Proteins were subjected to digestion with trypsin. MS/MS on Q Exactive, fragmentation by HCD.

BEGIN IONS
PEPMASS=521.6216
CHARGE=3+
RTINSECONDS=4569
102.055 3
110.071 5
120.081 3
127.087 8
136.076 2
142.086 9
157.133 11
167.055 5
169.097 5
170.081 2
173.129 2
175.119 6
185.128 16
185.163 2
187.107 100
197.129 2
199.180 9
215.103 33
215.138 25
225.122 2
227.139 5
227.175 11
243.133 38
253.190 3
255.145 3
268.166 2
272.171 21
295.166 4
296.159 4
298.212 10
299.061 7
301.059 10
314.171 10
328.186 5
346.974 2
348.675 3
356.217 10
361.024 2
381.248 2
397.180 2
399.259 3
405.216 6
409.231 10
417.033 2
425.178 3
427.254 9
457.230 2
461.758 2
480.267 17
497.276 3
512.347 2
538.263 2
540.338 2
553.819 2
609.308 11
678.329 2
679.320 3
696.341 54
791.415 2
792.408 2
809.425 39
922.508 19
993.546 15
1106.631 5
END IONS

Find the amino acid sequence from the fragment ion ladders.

With m/z 521.6216 and charge 3+, the precursor has a neutral mass of 1561.843 Da.

y ladder, read from the C-terminal end, beginning with water plus a proton (19.018):
y1 175.119: +156.101 = R
y2 272.171: +97.052 = P
y3 409.231: +137.060 = H
y4 480.267: +71.036 = A
y5 609.308: +129.041 = E
y6 696.341: +87.033 = S
y7 809.425: +113.084 = L/I
y8 922.508: +113.083 = L/I
y9 993.546: +71.038 = A
y10 1106.631: +113.085 = L/I
From: last y ion; to: whole peptide (MH+); difference: 456.22 = an unread stretch

b series, N-terminal residue first, counted from a proton (1.007):
b2 215.103: +214.096 = a gap consistent with D + V
b3 328.186: +113.083 = L/I
b4 457.230: +129.044 = E

These steps get as far as <214.096>LELALLSEAHPR, leaving the gaps open. Each L may be isoleucine.

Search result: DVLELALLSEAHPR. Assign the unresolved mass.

DV weighs 214.095, for the gap of 214.096.
Peptide mass: 1561.846 Da (calculated).

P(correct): 99%
Fragment ions: {"102.06": "E immonium", "110.07": "H immonium", "157.13": "int LA-CO", "175.12": "y1", "185.13": "int LA", "187.11": "a2", "199.18": "int LL-CO", "215.10": "b2", "215.14": "int LE-CO", "225.12": "int LE-H2O", "227.18": "int LL", "243.13": "int LE", "255.15": "y2-NH3", "272.17": "y2", "296.16": "int ELA-H2O", "298.21": "int LAL", "314.17": "int ELA", "328.19": "b3", "348.68": "y6 2+", "356.22": "int LEL", "405.22": "y7 2+", "409.23": "y3", "425.18": "int SEAH", "427.25": "int LELA", "457.23": "b4", "461.76": "y8 2+", "480.27": "y4", "497.28": "y9 2+", "553.82": "y10 2+", "609.31": "y5", "678.33": "y6-H2O", "679.32": "y6-NH3", "696.34": "y6", "791.42": "y7-H2O", "809.43": "y7", "922.51": "y8", "993.55": "y9", "1106.63": "y10"}